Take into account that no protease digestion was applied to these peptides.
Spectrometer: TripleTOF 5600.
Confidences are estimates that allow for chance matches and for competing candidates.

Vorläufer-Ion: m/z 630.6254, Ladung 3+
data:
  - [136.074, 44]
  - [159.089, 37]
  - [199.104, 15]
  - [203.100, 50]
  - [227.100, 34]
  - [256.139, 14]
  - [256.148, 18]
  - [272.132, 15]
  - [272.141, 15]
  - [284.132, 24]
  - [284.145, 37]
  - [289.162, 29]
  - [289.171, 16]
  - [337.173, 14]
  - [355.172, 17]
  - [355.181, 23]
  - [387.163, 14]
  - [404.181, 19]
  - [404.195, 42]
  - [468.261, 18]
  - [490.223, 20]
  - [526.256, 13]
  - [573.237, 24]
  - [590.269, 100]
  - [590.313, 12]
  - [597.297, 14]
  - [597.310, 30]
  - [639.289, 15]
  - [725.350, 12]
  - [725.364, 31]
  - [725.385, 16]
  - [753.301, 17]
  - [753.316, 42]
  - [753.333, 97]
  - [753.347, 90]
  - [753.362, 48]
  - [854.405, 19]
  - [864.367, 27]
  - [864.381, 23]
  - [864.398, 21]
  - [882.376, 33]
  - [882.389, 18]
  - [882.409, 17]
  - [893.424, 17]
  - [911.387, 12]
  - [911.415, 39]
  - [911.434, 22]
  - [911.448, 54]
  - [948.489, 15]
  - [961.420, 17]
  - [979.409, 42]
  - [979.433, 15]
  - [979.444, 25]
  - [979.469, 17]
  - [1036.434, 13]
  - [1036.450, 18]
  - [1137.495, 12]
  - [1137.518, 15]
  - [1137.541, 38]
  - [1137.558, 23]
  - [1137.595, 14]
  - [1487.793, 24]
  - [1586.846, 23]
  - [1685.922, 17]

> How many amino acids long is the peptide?
A total of 15 residues.

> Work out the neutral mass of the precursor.
It comes to 1888.854 Da, via (m/z − 1.00728) × 3.

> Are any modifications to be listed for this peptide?
No reportable modification.

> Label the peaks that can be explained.
y2 = 289.162 | y4 = 590.269 | y5 = 753.333 | y6 = 882.376 | y7 = 979.433 | y7(2+) = 490.223 | y8 = 1036.450 | b4 = 468.261 | b5 = 597.297 | b6 = 725.364 | b7 = 854.405 | b8 = 911.434 | b10 = 1137.518 | y2-17 = 272.132 | y3-17 = 387.163 | y4-17 = 573.237 | y6-18 = 864.367 | y7-18 = 961.420 | b8-18 = 893.424 | int. PE-28 = 199.104 | int. PE = 227.100 | int. PW-28 = 256.148 | int. PW = 284.145 | imm Y = 136.074 | imm W = 159.089

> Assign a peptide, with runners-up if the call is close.
APWIEQEGPEYWDRN, 0.99

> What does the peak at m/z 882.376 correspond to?
For m/z 882.376, the assignment is y6: the last 6 residues (EYWDRN), charge 1+.

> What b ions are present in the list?
b4, b5, b6, b7, b8 and b10.

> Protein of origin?
HLA class I histocompatibility antigen, B alpha chain (HLA-B, P01889), residues 73 to 87.